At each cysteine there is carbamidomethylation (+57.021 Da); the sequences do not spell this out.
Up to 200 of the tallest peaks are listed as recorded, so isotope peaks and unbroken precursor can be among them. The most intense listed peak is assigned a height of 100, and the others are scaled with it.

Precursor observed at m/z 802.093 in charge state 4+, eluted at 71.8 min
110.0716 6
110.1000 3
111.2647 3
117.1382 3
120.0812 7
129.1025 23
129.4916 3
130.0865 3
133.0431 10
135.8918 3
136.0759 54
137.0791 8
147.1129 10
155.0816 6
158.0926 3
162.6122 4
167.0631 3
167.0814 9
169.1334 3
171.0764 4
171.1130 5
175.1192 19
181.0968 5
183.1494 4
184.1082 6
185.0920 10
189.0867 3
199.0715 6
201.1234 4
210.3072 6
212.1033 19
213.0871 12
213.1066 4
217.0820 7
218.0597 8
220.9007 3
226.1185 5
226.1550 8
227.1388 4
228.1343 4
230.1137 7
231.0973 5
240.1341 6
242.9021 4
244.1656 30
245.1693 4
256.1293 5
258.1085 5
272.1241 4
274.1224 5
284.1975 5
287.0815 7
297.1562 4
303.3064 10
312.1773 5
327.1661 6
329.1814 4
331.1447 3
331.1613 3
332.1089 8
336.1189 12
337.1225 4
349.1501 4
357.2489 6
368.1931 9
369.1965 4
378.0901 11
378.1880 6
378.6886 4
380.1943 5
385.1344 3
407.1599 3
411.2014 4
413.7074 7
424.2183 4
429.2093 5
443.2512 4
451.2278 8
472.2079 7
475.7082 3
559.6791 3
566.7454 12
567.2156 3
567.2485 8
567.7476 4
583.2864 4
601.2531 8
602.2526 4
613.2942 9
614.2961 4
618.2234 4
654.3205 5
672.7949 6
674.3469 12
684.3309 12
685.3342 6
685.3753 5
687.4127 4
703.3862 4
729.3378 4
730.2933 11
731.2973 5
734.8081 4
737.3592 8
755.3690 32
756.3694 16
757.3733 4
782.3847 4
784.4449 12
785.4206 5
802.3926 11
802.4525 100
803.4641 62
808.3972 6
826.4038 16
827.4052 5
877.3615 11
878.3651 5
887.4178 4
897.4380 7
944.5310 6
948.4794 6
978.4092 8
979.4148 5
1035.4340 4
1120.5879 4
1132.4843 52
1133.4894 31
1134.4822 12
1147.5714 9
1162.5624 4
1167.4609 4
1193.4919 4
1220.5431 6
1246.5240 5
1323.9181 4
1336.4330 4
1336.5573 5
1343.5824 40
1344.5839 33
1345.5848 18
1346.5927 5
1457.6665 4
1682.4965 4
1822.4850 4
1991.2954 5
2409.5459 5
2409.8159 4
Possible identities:
- TPGAAASGAAAASEDGSCGCLPNPGTFEECHR	very high
PTMs: only the fixed ones; Chemical formula: C128H197N41O50S3; Theoretical neutral mass: 3204.3295 Da; Bonds covered: 18 of 31; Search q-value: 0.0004; Protein: Mitochondrial import receptor subunit TOM40 homolog (Tomm40, Q9QYA2); Location: 57-88; Taxon: Mus musculus; Order not fixed by the main ion series: T1-G3, A5-G8, S13-L21
Annotated peaks:
175.1192  y1
312.1773  y2
472.2079  y3
601.2531  y4
730.2933  y5
877.3615  y6
978.4092  y7
1035.4340  y8
1132.4843  y9
566.7454  y9 2+
1246.5240  y10
1343.5824  y11
256.1293  b3
327.1661  b4
613.2942  b8
684.3309  b9
755.3690  b10
826.4038  b11
897.4380  b12
158.0926  y1-NH3
181.0968  b2-H2O
380.1943  b5-H2O
451.2278  b6-H2O
737.3592  b10-H2O
808.3972  b11-H2O
171.1130  a2
228.1343  a3
212.1033  AAS-H2O internal
226.1185  PGA internal
230.1137  AAS internal
297.1562  PGAA internal
331.1447  GCL internal
332.1089  SED internal
368.1931  PGAAA internal
378.0901  CGC internal
614.2961  PNPGTF internal
110.0716  imm(H)
120.0812  imm(F)
133.0431  imm(C(cam))
213.1066  AAS-H2O internal isotope
369.1965  PGAAA internal isotope
567.2485  y9 2+ isotope
567.7476  y9 2+ 2nd isotope
602.2526  y4 isotope
685.3342  b9 isotope
731.2973  y5 isotope
756.3694  b10 isotope
757.3733  b10 2nd isotope
827.4052  b11 isotope
878.3651  y6 isotope
979.4148  y7 isotope
1133.4894  y9 isotope
1344.5839  y11 isotope
1345.5848  y11 2nd isotope
1346.5927  y11 3rd isotope

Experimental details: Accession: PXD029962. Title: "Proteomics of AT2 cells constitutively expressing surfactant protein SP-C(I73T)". Taxonomy: Mus musculus. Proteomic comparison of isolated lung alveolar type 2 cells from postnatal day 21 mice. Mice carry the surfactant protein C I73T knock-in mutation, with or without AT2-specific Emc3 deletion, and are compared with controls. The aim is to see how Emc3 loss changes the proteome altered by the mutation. Sample conditions: strain: C57BL/6J; material: isolated lung alveolar type 2 cells; genotype: wild type (WT/CreERT). Cleavage enzyme: trypsin. Acquisition details: instrument Q Exactive HF, fragmentation HCD.